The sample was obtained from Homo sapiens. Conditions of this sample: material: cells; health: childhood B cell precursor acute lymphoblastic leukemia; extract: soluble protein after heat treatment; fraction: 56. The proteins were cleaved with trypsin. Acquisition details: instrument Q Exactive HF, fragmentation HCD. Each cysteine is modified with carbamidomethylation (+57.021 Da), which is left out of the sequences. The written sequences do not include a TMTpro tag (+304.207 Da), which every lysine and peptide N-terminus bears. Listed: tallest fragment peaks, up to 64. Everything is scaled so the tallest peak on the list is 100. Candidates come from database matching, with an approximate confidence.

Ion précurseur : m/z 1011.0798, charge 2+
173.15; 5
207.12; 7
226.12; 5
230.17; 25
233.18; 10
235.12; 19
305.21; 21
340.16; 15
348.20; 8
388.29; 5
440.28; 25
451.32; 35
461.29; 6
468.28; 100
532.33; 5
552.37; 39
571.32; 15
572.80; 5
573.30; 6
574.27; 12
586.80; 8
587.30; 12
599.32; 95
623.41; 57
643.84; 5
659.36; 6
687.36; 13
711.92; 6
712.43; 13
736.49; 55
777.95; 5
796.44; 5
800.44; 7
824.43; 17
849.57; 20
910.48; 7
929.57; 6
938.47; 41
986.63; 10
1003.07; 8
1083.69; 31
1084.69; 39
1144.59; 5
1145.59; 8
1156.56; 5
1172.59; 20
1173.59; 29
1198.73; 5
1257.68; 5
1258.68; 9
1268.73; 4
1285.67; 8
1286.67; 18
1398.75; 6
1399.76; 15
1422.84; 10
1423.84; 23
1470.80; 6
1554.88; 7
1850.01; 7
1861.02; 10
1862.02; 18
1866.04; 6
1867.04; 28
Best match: YMPQNPHIIATK
Estimated probability: 99%
Molecular formula: C80[13C]14H151N19[15N]4O23S; Backbone bonds with an ion: 10 of 11; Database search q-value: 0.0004; Source protein: Histone-binding protein RBBP7 (RBBP7, Q16576); Protein positions: 131-142
Peak annotations:
207.12 → int(PH-CO)
226.12 → int(PQ)
235.12 → int(PH)
305.21 → tag ion
340.16 → int(PQN)
348.20 → int(PHI)
440.28 → a1
451.32 → y1
461.29 → int(PHII)
468.28 → b1
532.33 → int(PHIIA)
552.37 → y2
571.32 → a2
574.27 → int(PQNPH)
586.80 → b7++
599.32 → b2
623.41 → y3
687.36 → int(PQNPHI)
711.92 → y10++
736.49 → y4
796.44 → a4
824.43 → b4
849.57 → y5
910.48 → a5
938.47 → b5
986.63 → y6
1083.69 → y7
1084.69 → y7 iso1
1144.59 → a7
1172.59 → b7
1173.59 → b7 iso1
1257.68 → a8
1285.67 → b8
1398.75 → b9
1422.84 → y10